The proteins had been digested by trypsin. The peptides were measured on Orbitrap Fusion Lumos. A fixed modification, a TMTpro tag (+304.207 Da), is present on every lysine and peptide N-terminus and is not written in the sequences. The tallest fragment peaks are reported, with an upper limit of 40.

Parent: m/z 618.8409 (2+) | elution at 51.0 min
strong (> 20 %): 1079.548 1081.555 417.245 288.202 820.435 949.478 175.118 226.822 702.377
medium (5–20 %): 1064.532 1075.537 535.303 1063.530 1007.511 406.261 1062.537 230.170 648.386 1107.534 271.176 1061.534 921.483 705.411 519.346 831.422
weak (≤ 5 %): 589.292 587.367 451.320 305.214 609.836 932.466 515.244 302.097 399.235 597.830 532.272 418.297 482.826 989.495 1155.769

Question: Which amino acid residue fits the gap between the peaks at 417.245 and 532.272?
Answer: The gap equals 115.027 and corresponds to aspartate (D), which has a residue mass of 115.027.

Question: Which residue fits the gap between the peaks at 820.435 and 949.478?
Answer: The residue matching the gap of 129.043 is glutamate (E), residue mass 129.043.

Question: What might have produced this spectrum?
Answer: TELGDELR
Est. probability: 99%

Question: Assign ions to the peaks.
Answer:
- 175.118: y1+ +R
- 288.202: y2+ +L
- 417.245: y3+ +E
- 532.272: y4+ +D
- 589.292: y5+ +G
- 702.377: y6+ +L
- 831.422: y7+ +E
- 406.261: b1+ +T
- 535.303: b2+ +E
- 648.386: b3+ +L
- 705.411: b4+ +G
- 820.435: b5+ +D
- 949.478: b6+ +E
- 271.176: y2-NH3+
- 399.235: y3-H2O+
- 515.244: y4-NH3+
- 921.483: a6+
- 609.836: precursor-H2O++
- 302.097: internal-GDE
- 305.214: whole tag

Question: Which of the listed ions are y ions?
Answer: y1, y2, y3, y4, y5, y6 and y7.